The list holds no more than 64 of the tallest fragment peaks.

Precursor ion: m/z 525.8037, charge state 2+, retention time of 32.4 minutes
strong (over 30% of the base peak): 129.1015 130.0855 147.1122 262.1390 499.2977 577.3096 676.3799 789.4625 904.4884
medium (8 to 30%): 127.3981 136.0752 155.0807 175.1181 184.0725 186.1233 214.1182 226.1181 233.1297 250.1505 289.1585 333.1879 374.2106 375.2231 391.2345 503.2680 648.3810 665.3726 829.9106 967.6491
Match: KYREVIDK 0.85 / anything else 0.15
PTMs: none | Precursor mass error: +5.6 ppm | Matched intensity: 65% | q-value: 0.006 | Observed mass: 1049.593 Da
Peak identities: y1-H2O 129.1015, y1-NH3 130.0855, immonium Y 136.0752, y1 147.1122, y2 262.1390, b4^2 289.1585, y3 375.2231, b4 577.3096, a5 648.3810, b5 676.3799, b6 789.4625, b7 904.4884

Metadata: The specimen is from Caenorhabditis elegans. Recorded for this sample: material: embryos; treatment: heat stress (26 °C); extract: GFP-Trap immunoprecipitation. Protease for the digest: trypsin. MS2 spectra: HCD, acquired on Orbitrap Exploris 480.